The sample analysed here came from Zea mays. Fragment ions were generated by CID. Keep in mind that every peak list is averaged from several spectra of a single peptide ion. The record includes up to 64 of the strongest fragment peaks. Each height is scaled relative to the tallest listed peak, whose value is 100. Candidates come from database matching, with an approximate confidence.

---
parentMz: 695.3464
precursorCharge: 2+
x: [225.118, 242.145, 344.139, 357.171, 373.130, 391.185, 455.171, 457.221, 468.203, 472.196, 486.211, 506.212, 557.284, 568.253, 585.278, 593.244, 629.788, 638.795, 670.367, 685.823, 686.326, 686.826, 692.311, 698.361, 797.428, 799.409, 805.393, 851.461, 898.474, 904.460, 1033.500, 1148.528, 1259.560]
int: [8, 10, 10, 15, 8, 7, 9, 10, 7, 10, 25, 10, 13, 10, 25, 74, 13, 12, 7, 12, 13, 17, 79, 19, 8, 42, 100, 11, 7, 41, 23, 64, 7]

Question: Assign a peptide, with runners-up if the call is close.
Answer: {"LQDEVLVSDTDR": 0.99}

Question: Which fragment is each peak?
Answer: 225.118 [b(2)-NH3+], 242.145 [b(2)+], 344.139 [internal DEV], 357.171 [b(3)+], 373.130 [internal QDE], 391.185 [y(3)+], 457.221 [internal DEVL], 468.203 [b(4)-H2O+], 472.196 [internal QDEV], 486.211 [b(4)+], 506.212 [y(4)+], 557.284 [a(5)+], 568.253 [b(5)-NH3+], 585.278 [b(5)+], 593.244 [y(5)+], 629.788 [y(11)-H2O++], 638.795 [y(11)++], 670.367 [a(6)+], 686.326 [precursor-H2O++], 686.826 [precursor-NH3++], 692.311 [y(6)+], 698.361 [b(6)+], 797.428 [b(7)+], 805.393 [y(7)+], 904.460 [y(8)+], 1033.500 [y(9)+], 1148.528 [y(10)+], 1259.560 [y(11)-NH3+]

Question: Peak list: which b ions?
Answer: b2, b3, b4, b5, b6 and b7.

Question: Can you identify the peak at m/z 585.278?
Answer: Ion b(5)+ is the peak at m/z 585.278: the first 5 residues (LQDEV), charge 1+.

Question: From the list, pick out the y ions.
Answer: y3, y4, y5, y6, y7, y8, y9, y10 and y11.

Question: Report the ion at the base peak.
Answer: The ion at m/z 805.393 is y(7)+, corresponding to the last 7 residues (LVSDTDR), charge 1+.